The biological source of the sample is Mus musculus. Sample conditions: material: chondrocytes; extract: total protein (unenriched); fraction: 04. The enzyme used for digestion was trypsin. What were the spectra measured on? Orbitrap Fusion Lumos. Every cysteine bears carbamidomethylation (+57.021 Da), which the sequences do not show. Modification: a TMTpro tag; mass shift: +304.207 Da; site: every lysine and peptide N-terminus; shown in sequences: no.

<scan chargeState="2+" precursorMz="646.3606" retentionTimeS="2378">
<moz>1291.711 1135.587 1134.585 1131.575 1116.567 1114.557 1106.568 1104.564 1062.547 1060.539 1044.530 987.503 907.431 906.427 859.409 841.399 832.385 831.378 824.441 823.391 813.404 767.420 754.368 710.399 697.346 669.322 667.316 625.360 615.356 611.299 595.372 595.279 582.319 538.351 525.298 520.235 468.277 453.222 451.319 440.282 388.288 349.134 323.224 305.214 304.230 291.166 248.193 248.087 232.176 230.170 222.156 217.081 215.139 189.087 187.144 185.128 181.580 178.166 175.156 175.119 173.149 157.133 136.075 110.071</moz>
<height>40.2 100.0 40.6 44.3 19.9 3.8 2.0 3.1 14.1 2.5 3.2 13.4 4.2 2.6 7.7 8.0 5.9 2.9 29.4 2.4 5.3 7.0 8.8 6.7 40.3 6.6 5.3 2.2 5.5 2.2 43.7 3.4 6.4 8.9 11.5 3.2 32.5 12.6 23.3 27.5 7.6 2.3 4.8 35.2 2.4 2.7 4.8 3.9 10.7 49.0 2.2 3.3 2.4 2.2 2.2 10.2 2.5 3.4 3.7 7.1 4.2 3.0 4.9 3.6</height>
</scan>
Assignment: YGGDGSK, 0.99
Modified residues: only the fixed ones | Elemental formula: C44[13C]14H92N10[15N]4O18 | Share of listed intensity explained: 43% | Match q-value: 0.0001 | Measured neutral mass: 1290.707 Da
Peaks accounted for:
| m/z | ion |
|---|---|
| 136.075 | imm Y |
| 305.214 | cleaved tag |
| 440.282 | a(1) |
| 451.319 | y(1) |
| 468.277 | b(1) |
| 525.298 | b(2) |
| 538.351 | y(2) |
| 582.319 | b(3) |
| 595.372 | y(3) |
| 697.346 | b(4) |
| 710.399 | y(4) |
| 754.368 | b(5) |
| 767.420 | y(5) |
| 813.404 | a(6) |
| 823.391 | b(6)-H2O |
| 824.441 | y(6) |
| 841.399 | b(6) |
| 1291.711 | p |